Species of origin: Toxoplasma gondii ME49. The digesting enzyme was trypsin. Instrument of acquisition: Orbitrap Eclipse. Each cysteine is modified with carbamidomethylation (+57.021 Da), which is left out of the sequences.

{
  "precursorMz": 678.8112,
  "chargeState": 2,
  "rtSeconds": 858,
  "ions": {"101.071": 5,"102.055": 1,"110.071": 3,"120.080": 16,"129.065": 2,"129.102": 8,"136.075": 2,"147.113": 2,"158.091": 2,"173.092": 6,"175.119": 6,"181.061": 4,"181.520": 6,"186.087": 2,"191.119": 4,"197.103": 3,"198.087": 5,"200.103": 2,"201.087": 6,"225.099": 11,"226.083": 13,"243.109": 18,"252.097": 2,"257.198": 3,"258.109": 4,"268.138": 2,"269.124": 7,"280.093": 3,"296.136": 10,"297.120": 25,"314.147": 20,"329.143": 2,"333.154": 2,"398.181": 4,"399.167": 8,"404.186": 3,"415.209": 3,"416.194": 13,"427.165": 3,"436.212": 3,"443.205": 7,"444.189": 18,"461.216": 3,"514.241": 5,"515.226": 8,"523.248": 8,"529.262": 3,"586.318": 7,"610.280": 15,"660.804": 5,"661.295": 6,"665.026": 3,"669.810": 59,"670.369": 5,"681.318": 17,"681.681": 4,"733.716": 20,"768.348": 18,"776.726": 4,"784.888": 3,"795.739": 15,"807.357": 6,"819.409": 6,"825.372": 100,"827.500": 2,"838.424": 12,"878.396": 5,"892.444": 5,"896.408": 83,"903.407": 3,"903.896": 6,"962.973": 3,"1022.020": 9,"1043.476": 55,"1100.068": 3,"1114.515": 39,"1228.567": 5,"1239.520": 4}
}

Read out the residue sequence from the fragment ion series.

The uncharged mass of the precursor at m/z 678.8112 (2+) is 1355.608 Da.

y series, read from the C-terminus, starting from water plus a proton (19.018):
y1 175.119: +156.101 = R
y? 436.212: +261.093 = a gap that may be C(+57.02) + T, or F + N, or M(+15.99) + N (this step gives no order)
y? 523.248: +87.036 = S
y? 610.280: +87.032 = S
y? 681.318: +71.038 = A
y? 768.348: +87.030 = S
y? 825.372: +57.024 = G
y? 896.408: +71.036 = A
y? 1043.476: +147.068 = F
y? 1114.515: +71.039 = A
y? 1228.567: +114.052 = N
What is left from the last y ion to MH+: 128.05 = Q

Series: b; read from: N-terminus; start: a proton (1.007):
b2 243.109: +242.102 = a gap that may be N + Q (this step gives no order)
b3 314.147: +71.038 = A
b4 461.216: +147.069 = F

From these steps alone: QNAFAGSASS[gap 261.093]R.

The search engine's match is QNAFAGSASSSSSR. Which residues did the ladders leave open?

261.093 = SSS (calculated 261.096)
Whole peptide: calculated 1355.607 Da, measured 1355.608.

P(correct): 0.99
Explained peaks:
ion	m/z
y1	175.119
y4	436.212
y5	523.248
y6	610.280
y7	681.318
y8	768.348
y9	825.372
y10	896.408
y11	1043.476
y12	1114.515
y13	1228.567
b2	243.109
b3	314.147
b4	461.216
y1-NH3	158.091
y9-H2O	807.357
y9-H2O++	404.186
y10-H2O	878.396
b2-H2O	225.099
b2-NH3	226.083
b3-H2O	296.136
b3-NH3	297.120
b4-H2O	443.205
b4-NH3	444.189
b5-H2O	514.241
b5-NH3	515.226
a1	101.071
p-H2O++	669.810
internal AG	129.065
internal NA	186.087
internal NAF	333.154
immonium F	120.080